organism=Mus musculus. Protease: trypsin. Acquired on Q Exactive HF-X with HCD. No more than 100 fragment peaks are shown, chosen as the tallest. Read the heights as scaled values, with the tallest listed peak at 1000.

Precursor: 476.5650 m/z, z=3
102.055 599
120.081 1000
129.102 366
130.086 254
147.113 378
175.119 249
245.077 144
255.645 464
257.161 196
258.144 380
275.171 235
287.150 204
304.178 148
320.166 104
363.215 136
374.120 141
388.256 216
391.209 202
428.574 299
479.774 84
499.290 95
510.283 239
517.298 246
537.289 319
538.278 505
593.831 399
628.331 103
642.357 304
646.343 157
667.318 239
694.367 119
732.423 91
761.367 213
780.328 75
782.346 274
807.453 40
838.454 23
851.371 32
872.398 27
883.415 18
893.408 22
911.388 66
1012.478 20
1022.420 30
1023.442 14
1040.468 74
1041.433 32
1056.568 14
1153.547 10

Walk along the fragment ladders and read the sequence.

Since the precursor at m/z 476.5650 has charge 3+, its neutral mass is 1426.673 Da.

y series (read from the C-terminus; start 19.018, water plus a proton):
y1 147.113: +128.095 = K
y2 275.171: +128.058 = Q
y3 388.256: +113.085 = L/I
y4 517.298: +129.042 = E
y5 646.343: +129.045 = E
y6 761.367: +115.024 = D
Remainder from the last y ion to MH+: 666.31 = a gap, left open

b series, read from the N-terminus, beginning at a proton (1.007):
b2 304.178: +303.171 = a gap, perhaps F + R
b3 391.209: +87.031 = S
b4 538.278: +147.069 = F
b5 667.318: +129.040 = E
b6 782.346: +115.028 = D
b7 911.388: +129.042 = E

From these steps alone: {303.171}SFEDEELQK. L stands for leucine or isoleucine, which have the same mass.

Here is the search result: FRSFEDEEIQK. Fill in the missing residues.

303.171 Da is FR, whose residues add up to 303.170.
The peptide's calculated mass is 1426.673 Da.

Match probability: 99%
Interpreted peaks:
147.11  y1
275.17  y2
388.26  y3
517.30  y4
646.34  y5
761.37  y6
304.18  b2
391.21  b3
538.28  b4
667.32  b5
782.35  b6
911.39  b7
129.10  y1-H2O
130.09  y1-NH3
257.16  y2-H2O
258.14  y2-NH3
499.29  y4-H2O
628.33  y5-H2O
872.40  y7-H2O
287.15  b2-NH3
1022.42  b8-H2O
363.22  a3
510.28  a4
245.08  int ED
374.12  int EDE
102.06  imm(E)
120.08  imm(F)